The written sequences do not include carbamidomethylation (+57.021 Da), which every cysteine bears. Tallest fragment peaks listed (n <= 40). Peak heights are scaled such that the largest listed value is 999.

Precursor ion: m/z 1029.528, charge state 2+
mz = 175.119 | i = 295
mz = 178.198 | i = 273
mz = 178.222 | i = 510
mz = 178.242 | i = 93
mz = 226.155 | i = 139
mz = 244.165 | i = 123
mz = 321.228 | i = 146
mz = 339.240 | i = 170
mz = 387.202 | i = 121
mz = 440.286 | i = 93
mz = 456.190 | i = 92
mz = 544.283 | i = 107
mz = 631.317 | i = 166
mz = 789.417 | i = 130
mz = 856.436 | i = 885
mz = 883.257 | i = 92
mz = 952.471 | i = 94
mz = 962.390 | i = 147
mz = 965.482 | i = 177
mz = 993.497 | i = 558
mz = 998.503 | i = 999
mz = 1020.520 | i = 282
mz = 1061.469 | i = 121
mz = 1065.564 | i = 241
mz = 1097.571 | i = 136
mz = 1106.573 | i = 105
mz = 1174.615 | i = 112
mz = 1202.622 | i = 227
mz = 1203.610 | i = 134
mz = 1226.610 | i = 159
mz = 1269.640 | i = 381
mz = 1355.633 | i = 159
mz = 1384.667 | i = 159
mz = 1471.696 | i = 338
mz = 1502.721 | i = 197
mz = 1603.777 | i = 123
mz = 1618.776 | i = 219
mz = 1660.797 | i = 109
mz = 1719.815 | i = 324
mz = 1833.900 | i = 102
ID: KPITFSDYIHPVCLPDR (confidence 99%)
Mods: only the fixed ones; Molecular formula: C94H144N24O26S; Calculated mass: 2057.0404 Da; Backbone bonds with an ion: 12 of 16; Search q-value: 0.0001
Assignments: y1+ at 175.119, b2+ at 226.155, b3-H2O+ at 321.228, b3+ at 339.240, y3+ at 387.202, b4+ at 440.286, b7+ at 789.417, y7+ at 856.436, b8+ at 952.471, y16++ at 965.482, y8+ at 993.497, prec-H2O++ at 1020.520, b9+ at 1065.564, y9+ at 1106.573, b10+ at 1202.622, y10+ at 1269.640, y11+ at 1384.667, y12+ at 1471.696, y13+ at 1618.776, y14+ at 1719.815

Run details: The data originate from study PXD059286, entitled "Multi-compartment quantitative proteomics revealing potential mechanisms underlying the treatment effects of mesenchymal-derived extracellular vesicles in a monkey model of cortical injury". Species sampled: Macaca mulatta. Experimental condition: material: depleted plasma; health: cortical injury of primary motor cortex; time: 14 days after injury (before second infusion). Cleaved with trypsin. Peptides were fragmented with HCD and the spectra were recorded on Orbitrap Fusion Lumos.